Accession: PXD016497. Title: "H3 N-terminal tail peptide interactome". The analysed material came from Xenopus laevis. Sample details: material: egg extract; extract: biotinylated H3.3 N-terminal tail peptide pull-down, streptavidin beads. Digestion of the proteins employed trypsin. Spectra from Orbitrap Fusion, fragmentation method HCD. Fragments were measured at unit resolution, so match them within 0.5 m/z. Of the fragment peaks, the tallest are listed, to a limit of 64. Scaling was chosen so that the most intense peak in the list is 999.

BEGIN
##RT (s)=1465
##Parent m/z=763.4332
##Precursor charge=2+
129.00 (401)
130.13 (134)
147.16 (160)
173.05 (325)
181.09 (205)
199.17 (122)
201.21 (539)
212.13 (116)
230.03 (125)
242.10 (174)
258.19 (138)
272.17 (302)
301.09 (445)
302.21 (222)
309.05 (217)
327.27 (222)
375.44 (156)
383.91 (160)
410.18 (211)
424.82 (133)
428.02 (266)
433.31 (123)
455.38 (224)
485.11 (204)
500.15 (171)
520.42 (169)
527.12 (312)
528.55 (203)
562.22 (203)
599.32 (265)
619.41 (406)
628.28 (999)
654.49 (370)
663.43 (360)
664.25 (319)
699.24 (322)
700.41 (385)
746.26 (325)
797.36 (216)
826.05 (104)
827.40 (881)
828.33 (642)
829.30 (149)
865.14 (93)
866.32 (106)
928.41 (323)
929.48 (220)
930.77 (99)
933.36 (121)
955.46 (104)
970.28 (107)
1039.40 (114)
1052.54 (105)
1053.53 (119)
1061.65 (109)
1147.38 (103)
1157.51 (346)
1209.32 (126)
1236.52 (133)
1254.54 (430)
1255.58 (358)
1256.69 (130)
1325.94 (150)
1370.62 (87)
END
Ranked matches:
- SLAPTQTPLSTKPGK (prob. 99%)
Modified residues: none
Assignments:
301.09 → y3
827.40 → y8
928.41 → y9
1157.51 → y11
1254.54 → y12
628.28 → y12 2+
663.43 → y13 2+
201.21 → b2
272.17 → b3
699.24 → b7
129.00 → y1-H2O
599.32 → y6-H2O
173.05 → a2
929.48 → y9 isotope
1255.58 → y12 isotope